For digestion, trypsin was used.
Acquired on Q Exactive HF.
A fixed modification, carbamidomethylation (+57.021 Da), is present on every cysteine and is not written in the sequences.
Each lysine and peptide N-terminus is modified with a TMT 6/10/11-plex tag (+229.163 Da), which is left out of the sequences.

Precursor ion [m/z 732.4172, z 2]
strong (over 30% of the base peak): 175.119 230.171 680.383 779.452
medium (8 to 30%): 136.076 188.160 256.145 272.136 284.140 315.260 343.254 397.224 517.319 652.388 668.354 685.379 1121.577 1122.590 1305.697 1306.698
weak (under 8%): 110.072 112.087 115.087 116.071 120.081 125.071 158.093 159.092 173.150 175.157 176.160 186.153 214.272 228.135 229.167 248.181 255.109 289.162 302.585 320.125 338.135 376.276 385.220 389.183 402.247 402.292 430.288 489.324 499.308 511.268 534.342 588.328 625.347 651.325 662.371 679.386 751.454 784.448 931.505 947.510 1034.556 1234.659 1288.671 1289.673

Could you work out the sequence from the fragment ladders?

For precursor m/z 732.4172 and charge 2+: neutral mass 1462.820 Da.

From a start of water plus a proton (19.018), the y ions read from the C-terminal end:
y1 175.119: +156.101 = R
y2 289.162: +114.043 = N
y3 402.247: +113.085 = L/I
y4 588.328: +186.081 = W
y5 685.379: +97.051 = P
y6 784.448: +99.069 = V
y7 947.510: +163.062 = Y
y9 1121.577: +174.067 = a mass that would fit S + S
Gap between the last y ion and the whole peptide (MH+): 342.25 = L/I with the terminal +229.16

b ladder, read from the N-terminal end, beginning with a proton (1.007):
b1 343.254: +342.247 = L/I with the terminal +229.16
b2 430.288: +87.034 = S
b3 517.319: +87.031 = S
b4 680.383: +163.064 = Y
b5 779.452: +99.069 = V

The peptide in the match is ISSYVPWINR, at 1462.814 Da by calculation. The steps do not tell L from I, so the letters chosen there are not shown by the ladders.

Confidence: 99%
Annotated peaks: Imm-R-17 at 112.087, Imm-Y at 136.076, y1-17 at 158.093, Imm-W at 159.092, y1 at 175.119, internal-IN at 228.135, intact tag at 230.171, internal-PW-28 at 256.145, y2-17 at 272.136, internal-PW at 284.140, y2 at 289.162, a1 at 315.260, internal-SSY-18 at 320.125, internal-SSY at 338.135, b1 at 343.254, y3-17 at 385.220, internal-PWI at 397.224, y3 at 402.247, a2 at 402.292, b2 at 430.288, a3 at 489.324, b3-18 at 499.308, internal-PWIN at 511.268, b3 at 517.319, y4 at 588.328, a4 at 652.388, b4-18 at 662.371, y5-17 at 668.354, b4 at 680.383, y5 at 685.379, a5 at 751.454, b5 at 779.452, y6 at 784.448, y7 at 947.510, y9 at 1121.577, y9 iso1 at 1122.590